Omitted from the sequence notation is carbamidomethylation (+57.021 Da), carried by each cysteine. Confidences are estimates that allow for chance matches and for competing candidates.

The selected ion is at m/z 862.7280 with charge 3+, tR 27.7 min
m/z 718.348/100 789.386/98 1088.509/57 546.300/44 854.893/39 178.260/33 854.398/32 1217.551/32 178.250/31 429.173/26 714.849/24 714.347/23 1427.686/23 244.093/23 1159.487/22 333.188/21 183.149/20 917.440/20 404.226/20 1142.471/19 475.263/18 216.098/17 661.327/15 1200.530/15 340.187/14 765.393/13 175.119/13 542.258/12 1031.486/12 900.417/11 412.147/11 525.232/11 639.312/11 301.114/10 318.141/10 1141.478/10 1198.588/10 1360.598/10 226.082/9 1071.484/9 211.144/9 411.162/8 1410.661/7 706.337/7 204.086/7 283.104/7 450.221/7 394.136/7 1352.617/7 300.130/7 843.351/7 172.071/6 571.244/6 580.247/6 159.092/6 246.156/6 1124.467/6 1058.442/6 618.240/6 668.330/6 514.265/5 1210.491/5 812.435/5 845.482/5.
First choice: NEGQLN[+0.9840]GETNTPIEGNQAGDAAASAR (prob. 95%)
Modifications: deamidation on N6
Theoretical neutral mass: 2585.1590 Da
Share of listed intensity explained: 77%
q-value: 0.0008
Protein match: Protein SON (SON, P18583)
Protein positions: 29-54
Species: Homo sapiens
Order taken from the database: N1-E2, N6-E8, T9-N10, P12-I13
Ions assigned:
172.071,internal GN
175.119,y1+
183.149,internal PI-CO
211.144,internal PI
216.098,a2+
226.082,b2-H2O+
244.093,b2+
246.156,y2+
283.104,b3-H2O+
300.130,internal GNQ
301.114,b3+
333.188,y3+
340.187,internal PIE
404.226,y4+
411.162,b4-H2O+
412.147,b4-NH3+
429.173,b4+
450.221,y10-H2O++
475.263,y5+
514.265,a5+
525.232,b5-NH3+
542.258,b5+
546.300,y6+
639.312,internal PIEGNQ
661.327,y7+
714.347,y15++
714.849,y15++ M+1
718.348,y8+
789.386,y9+
843.351,b8+
900.417,y10-NH3+
917.440,y10+
1031.486,y11+
1058.442,b10+
1071.484,y12-NH3+
1088.509,y12+
1141.478,b11-H2O+
1142.471,b11-NH3+
1159.487,b11+
1200.530,y13-NH3+
1217.551,y13+
1410.661,y15-NH3+
1427.686,y15+

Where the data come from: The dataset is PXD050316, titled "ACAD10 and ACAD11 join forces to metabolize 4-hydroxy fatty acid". This sample is of Homo sapiens origin. Sample conditions: material: cell lysate affinity pull-down; extract: anti-HA pull-down. Digestion: trypsin. Fragmentation was carried out by HCD, with Orbitrap Fusion Lumos as the instrument.